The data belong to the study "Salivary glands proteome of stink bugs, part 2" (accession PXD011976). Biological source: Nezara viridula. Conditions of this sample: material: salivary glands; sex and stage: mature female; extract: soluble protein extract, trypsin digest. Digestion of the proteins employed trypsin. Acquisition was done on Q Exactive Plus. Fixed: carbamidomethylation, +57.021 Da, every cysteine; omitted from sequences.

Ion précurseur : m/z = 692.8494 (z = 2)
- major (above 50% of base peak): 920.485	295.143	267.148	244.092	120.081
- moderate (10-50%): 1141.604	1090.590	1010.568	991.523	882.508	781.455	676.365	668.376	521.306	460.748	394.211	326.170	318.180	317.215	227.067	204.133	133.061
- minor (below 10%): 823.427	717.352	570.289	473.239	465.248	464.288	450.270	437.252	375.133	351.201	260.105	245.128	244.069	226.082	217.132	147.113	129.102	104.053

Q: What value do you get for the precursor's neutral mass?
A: 1383.684 Da, the result of (m/z minus 1.00728) times 2.

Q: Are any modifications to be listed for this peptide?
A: None.

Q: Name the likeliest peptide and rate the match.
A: DQMQTLFGFLGK [99%]

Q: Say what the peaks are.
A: 244.092 b(2), 120.081 F immonium, 882.508 y(8), 668.376 y(6), 1141.604 y(10), 204.133 y(2), 521.306 y(5), 1010.568 y(9), 781.455 y(7), 317.215 y(3), 227.067 b(2)-NH3, 318.180 LFG internal, 226.082 b(2)-H2O, 260.105 QM internal, 465.248 LFGF internal, 129.102 y(1)-H2O, 104.053 M immonium, 375.133 b(3), 464.288 y(4), 147.113 y(1)

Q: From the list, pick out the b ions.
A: b2 and b3.

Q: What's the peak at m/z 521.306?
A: m/z 521.306 = y(5); the last 5 residues (GFLGK), charge 1+.

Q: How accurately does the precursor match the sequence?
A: The calculated value is m/z 692.8501, and the resulting error is -1.0 ppm.

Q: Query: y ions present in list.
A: y1, y2, y3, y4, y5, y6, y7, y8, y9 and y10.